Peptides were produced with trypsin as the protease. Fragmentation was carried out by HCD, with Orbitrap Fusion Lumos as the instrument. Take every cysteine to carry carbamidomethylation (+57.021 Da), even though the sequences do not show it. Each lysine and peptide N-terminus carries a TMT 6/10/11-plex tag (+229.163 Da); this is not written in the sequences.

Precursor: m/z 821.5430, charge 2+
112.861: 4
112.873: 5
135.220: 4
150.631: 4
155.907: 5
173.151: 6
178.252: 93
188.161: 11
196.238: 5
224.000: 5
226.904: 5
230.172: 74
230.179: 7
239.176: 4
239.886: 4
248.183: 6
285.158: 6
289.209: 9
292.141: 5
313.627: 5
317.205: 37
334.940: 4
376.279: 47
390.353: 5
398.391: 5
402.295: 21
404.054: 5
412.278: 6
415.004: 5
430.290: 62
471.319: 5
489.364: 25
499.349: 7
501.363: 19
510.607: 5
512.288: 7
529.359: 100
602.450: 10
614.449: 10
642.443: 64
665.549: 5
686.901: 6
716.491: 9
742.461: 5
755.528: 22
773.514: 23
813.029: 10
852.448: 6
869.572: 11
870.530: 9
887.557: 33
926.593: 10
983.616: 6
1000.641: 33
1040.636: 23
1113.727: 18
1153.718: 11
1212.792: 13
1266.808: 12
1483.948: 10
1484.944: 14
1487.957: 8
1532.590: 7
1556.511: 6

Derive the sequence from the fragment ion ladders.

Neutral precursor mass: 1641.071 Da, from m/z 821.5430 at charge 2+.

y ladder, starting at 19.018 for water plus a proton, read from the C-terminus:
y1 376.279: +357.261 = K(+229.16)
y2 489.364: +113.085 = L/I
y3 602.450: +113.086 = L/I
y4 716.491: +114.041 = N
y5 773.514: +57.023 = G
y6 887.557: +114.043 = N
y7 1000.641: +113.084 = L/I
y8 1113.727: +113.086 = L/I
y9 1212.792: +99.065 = V
From the end of the y ladder to the whole peptide (MH+): 429.29 = a gap that fits L/I + S, or T + V, after taking off the terminal +229.16 (order open)

b series | from N-terminus | start H+ (1.007):
b1 317.205: +316.198 = S with the terminal +229.16
b2 430.290: +113.085 = L/I
b3 529.359: +99.069 = V
b4 642.443: +113.084 = L/I
b5 755.528: +113.085 = L/I
b6 869.572: +114.044 = N
b7 926.593: +57.021 = G
b8 1040.636: +114.043 = N
b9 1153.718: +113.082 = L/I
b10 1266.808: +113.090 = L/I
How far from the last b ion to MH+ minus water? 357.26 = K(+229.16)

Peptide match SLVIINGNLLK; calc. mass 1641.059 Da. The ladders do not distinguish L from I.

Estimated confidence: 0.99
Fragment assignments: whole tag at 230.172; internal-ING at 285.158; a1 at 289.209; b1 at 317.205; y1 at 376.279; a2 at 402.295; b2-18 at 412.278; b2 at 430.290; y2 at 489.364; a3 at 501.363; b3 at 529.359; y3 at 602.450; a4 at 614.449; b4 at 642.443; y4 at 716.491; b5 at 755.528; y5 at 773.514; p-17^2 at 813.029; b6 at 869.572; y6-17 at 870.530; y6 at 887.557; b7 at 926.593; y7-17 at 983.616; y7 at 1000.641; b8 at 1040.636; y8 at 1113.727; b9 at 1153.718; y9 at 1212.792; b10 at 1266.808